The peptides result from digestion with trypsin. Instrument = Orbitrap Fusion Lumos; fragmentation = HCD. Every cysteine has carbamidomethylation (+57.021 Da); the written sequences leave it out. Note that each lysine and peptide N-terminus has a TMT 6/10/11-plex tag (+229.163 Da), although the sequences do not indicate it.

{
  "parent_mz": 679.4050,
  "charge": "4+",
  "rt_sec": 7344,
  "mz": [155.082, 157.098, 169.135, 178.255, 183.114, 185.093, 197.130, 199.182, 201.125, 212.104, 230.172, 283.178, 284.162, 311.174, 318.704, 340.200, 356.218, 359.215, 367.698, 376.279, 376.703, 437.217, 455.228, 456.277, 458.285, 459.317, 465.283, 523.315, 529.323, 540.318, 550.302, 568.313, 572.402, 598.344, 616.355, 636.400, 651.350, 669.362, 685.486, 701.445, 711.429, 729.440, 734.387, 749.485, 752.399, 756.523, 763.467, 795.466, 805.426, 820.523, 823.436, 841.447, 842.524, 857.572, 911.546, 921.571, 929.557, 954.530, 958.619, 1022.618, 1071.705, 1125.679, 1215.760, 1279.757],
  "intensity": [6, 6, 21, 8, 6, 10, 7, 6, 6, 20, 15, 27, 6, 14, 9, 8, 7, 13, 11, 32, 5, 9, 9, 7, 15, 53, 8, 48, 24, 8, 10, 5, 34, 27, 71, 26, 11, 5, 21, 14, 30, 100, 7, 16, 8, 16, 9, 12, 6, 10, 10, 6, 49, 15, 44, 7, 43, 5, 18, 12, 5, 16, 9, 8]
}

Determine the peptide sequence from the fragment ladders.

Given a precursor m/z of 679.4050 and a charge of 4+, the neutral mass equals 2713.591 Da.

For the y series, read from the C-terminus and start from water plus a proton (19.018):
y1 376.279: +357.261 = K(+229.16)
y2 523.315: +147.036 = M(+15.99)
y3 636.400: +113.085 = L/I
y4 749.485: +113.085 = L/I
y5 820.523: +71.038 = A
y6 921.571: +101.048 = T
y7 1022.618: +101.047 = T
Last y ion to whole peptide (MH+): 1691.98 = a gap, not read here

b ladder from the N-terminus, baseline proton = 1.007:
b1 359.215: +358.208 = E with the terminal +229.16
b2 458.285: +99.070 = V
b3 529.323: +71.038 = A
b4 616.355: +87.032 = S
b5 729.440: +113.085 = L/I
b6 842.524: +113.084 = L/I
b7 929.557: +87.033 = S
b9 1125.679: +196.122 = a gap that fits P + V (order open)
b11 1279.757: +154.078 = a gap that fits G + P (order open)

Across the two ladders, b 1279.757 to the complement of y 1022.618: 413.23 = a gap, not read here

Sequence with mass gaps: EVASLLS<gap 196.122><gap 154.078><gap 413.23>TTALLM(ox)K. L = Leu or Ile.

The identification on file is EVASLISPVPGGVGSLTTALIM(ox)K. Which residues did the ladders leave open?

- PV: calculated 196.121, observed 196.122
- PG: calculated 154.074, observed 154.078
- GVGSL: calculated 413.227, observed 413.23
The peptide's calculated mass is 2713.571 Da.

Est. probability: 99%
Ion assignments: internal PG 155.082, internal GV 157.098, internal PV-CO 169.135, internal SL-H2O 183.114, internal SP 185.093, internal PV 197.130, internal SL 201.125, internal PGG 212.104, whole tag 230.172, internal SPV 284.162, internal VPGG 311.174, y3++ 318.704, b1 359.215, y1 376.279, internal PGGVGS 455.228, b2 458.285, y2-CH4SO 459.317, y2 523.315, b3 529.323, y3-CH4SO 572.402, b4-H2O 598.344, b4 616.355, y3 636.400, y4-CH4SO 685.486, a5 701.445, b5-H2O 711.429, b5 729.440, y4 749.485, y5-CH4SO 756.523, y14-CH4SO++ 763.467, y14++ 795.466, y5 820.523, b6 842.524, y6-CH4SO 857.572, b7-H2O 911.546, y6 921.571, b7 929.557, y7-CH4SO 958.619, y7 1022.618, y8-CH4SO 1071.705, b9 1125.679, y10-CH4SO 1215.760, b11 1279.757